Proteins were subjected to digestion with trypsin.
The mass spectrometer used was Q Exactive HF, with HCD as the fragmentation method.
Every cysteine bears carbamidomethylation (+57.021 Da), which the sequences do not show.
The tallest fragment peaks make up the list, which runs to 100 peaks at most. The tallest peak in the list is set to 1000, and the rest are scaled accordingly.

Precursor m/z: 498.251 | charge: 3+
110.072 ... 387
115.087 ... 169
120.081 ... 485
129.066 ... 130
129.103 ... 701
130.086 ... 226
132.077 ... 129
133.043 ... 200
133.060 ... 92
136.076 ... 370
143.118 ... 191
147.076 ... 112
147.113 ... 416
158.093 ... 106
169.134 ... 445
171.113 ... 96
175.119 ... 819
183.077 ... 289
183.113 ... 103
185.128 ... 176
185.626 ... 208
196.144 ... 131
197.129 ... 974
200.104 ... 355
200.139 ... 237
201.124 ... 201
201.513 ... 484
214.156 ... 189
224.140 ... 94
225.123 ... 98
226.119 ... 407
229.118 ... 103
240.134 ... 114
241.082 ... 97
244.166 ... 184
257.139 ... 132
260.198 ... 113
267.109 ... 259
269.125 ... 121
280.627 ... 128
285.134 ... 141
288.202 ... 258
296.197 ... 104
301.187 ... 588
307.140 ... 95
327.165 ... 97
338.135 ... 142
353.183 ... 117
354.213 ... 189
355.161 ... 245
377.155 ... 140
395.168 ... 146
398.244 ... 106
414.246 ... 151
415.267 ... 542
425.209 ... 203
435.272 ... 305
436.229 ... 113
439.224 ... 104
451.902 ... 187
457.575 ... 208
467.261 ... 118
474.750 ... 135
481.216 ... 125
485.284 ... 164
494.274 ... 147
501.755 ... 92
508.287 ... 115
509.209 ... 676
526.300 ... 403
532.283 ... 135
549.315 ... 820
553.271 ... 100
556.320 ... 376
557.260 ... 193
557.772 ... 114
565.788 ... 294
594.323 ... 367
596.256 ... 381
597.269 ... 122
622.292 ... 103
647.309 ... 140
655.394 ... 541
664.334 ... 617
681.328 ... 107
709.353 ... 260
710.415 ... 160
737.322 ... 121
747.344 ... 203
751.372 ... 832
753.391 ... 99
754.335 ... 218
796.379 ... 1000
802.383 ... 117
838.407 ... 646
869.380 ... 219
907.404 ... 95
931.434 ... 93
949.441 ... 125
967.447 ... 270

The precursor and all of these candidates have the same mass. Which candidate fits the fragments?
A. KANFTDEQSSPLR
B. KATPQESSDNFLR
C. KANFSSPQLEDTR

B
The b and y ion matches total 5 for A, 13 for B and 3 for C.

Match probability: 99%
Labelled peaks: 751.372 -> y6, 549.315 -> y4, 175.119 -> y1, 838.407 -> y7, 664.334 -> y5, 301.187 -> b3, 120.081 -> Imm-F, 526.300 -> b5, 435.272 -> y3, 967.447 -> y8, 288.202 -> y2, 355.161 -> internal PQE, 200.139 -> b2, 647.309 -> y11²⁺, 532.283 -> y4-NH3, 949.441 -> y8-H2O, 508.287 -> b5-H2O, 398.244 -> b4, 158.093 -> y1-NH3, 183.113 -> b2-NH3, 327.165 -> internal TPQ